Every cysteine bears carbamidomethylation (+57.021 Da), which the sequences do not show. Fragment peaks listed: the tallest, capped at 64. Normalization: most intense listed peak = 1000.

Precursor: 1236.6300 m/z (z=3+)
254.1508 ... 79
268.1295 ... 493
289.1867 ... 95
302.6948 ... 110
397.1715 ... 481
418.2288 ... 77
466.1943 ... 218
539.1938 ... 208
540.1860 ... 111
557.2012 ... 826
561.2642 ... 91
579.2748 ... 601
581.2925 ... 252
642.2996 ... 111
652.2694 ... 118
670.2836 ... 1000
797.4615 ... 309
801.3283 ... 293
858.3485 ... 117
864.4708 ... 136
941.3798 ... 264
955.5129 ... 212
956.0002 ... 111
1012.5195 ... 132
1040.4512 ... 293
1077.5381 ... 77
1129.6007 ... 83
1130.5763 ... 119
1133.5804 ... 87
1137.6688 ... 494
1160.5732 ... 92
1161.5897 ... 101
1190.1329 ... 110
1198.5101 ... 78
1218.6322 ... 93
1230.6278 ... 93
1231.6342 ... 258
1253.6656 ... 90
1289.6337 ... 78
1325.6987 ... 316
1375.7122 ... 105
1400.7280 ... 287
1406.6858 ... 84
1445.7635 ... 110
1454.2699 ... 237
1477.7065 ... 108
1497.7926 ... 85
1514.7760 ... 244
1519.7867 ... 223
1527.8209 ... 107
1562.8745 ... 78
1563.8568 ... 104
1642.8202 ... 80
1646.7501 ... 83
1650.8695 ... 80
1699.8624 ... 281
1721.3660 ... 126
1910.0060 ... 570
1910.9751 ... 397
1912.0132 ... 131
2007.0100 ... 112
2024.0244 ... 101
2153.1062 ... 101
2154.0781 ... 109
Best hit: (+42.01)-PQECLMGTVGTLLLENPLGQNGLTHQGLLYEAAK [99%]
PTMs: acetylation on the N-terminus | Precursor error: -0.5 ppm | Bonds covered: 21 of 33 | Protein: Isoleucine--tRNA ligase, cytoplasmic (IARS1, P41252) | Location: 1183-1216 | Organism: Homo sapiens | Precursor neutral mass: 3706.868 Da
Marked peaks:
254.1508 ... 79 unknown
268.1295 ... 493 b2
289.1867 ... 95 y3
302.6948 ... 110 unknown
397.1715 ... 481 b3
418.2288 ... 77 y4
466.1943 ... 218 unknown
539.1938 ... 208 b4-H2O
540.1860 ... 111 b4-NH3
557.2012 ... 826 b4
561.2642 ... 91 unknown
579.2748 ... 601 unknown
581.2925 ... 252 y5
642.2996 ... 111 unknown
652.2694 ... 118 b5-H2O
670.2836 ... 1000 b5
797.4615 ... 309 unknown
801.3283 ... 293 b6
858.3485 ... 117 b7
864.4708 ... 136 y8
941.3798 ... 264 b8-H2O
955.5129 ... 212 y18++
956.0002 ... 111 unknown
1012.5195 ... 132 y19++
1040.4512 ... 293 b9-H2O
1077.5381 ... 77 unknown
1129.6007 ... 83 y10
1130.5763 ... 119 unknown
1133.5804 ... 87 y21++
1137.6688 ... 494 unknown
1160.5732 ... 92 unknown
1161.5897 ... 101 unknown
1190.1329 ... 110 y22++
1198.5101 ... 78 b11-H2O
1218.6322 ... 93 unknown
1230.6278 ... 93 y11
1231.6342 ... 258 unknown
1253.6656 ... 90 unknown
1289.6337 ... 78 unknown
1325.6987 ... 316 y25++
1375.7122 ... 105 unknown
1400.7280 ... 287 y13
1406.6858 ... 84 unknown
1445.7635 ... 110 y28-NH3++
1454.2699 ... 237 y28++
1477.7065 ... 108 unknown
1497.7926 ... 85 y14-NH3
1514.7760 ... 244 y14
1519.7867 ... 223 y29++
1527.8209 ... 107 unknown
1562.8745 ... 78 unknown
1563.8568 ... 104 unknown
1642.8202 ... 80 unknown
1646.7501 ... 83 unknown
1650.8695 ... 80 unknown
1699.8624 ... 281 y16
1721.3660 ... 126 unknown
1910.0060 ... 570 y18
1910.9751 ... 397 unknown
1912.0132 ... 131 unknown
2007.0100 ... 112 y19-NH3
2024.0244 ... 101 y19
2153.1062 ... 101 y20
2154.0781 ... 109 unknown

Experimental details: The sample derives from Homo sapiens. Recorded for this sample: strain: OVISE; material: cultured cells; genotype: ARID1A mutant with tet-inducible wild-type ARID1A; treatment: vehicle (DMSO); time: 96 h; medium: RPMI 1640 with 10% fetal calf serum. Proteins were proteolysed with trypsin. Fragmentation = HCD.